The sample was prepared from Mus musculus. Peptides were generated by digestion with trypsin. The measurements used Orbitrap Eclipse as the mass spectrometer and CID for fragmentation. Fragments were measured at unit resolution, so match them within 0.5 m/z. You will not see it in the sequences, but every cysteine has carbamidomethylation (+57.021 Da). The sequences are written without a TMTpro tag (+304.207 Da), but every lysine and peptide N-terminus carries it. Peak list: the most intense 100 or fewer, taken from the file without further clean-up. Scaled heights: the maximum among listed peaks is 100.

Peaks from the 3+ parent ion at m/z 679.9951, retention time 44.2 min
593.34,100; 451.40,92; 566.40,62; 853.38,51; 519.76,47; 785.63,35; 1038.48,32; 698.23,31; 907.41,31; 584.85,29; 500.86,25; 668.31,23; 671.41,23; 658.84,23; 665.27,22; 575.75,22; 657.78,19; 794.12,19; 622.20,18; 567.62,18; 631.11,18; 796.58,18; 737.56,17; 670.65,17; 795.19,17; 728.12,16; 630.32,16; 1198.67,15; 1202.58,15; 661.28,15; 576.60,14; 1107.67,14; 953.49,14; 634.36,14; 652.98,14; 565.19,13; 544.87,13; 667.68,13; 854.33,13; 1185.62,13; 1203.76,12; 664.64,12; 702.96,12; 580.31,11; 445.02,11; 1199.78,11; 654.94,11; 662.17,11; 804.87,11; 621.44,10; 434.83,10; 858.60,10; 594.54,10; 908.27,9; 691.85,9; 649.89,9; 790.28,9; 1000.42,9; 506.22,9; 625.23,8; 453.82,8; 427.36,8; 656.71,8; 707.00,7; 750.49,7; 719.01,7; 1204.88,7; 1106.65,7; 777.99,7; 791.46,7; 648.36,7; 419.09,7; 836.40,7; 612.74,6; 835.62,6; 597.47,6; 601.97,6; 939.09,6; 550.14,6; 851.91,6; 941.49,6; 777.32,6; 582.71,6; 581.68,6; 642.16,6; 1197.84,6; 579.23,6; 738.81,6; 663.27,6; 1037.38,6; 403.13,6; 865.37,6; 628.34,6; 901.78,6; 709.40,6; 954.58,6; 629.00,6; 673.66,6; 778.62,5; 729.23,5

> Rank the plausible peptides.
{"NSQGSEMFGDDDK": "confident, 99%"}

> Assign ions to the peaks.
593.34: b8++
451.40: y1
566.40: y2
853.38: y5
519.76: b7++
785.63: b12-H2O++
1038.48: b7
907.41: b6
500.86: y6++
631.11: y8++
796.58: y4
634.36: b3
854.33: y5 isotope
1185.62: b8
702.96: y10++
908.27: b6 isotope
1000.42: y6
506.22: b2
836.40: y5-NH3

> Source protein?
Desmoplakin (Dsp, E9Q557), residues 605 to 617.

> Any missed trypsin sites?
Zero missed sites.

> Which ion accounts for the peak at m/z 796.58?
m/z 796.58 is assigned as y4, that is, the last 4 residues (DDDK), charge 1+.

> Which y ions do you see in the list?
y1, y2, y4, y5, y6, y8 and y10.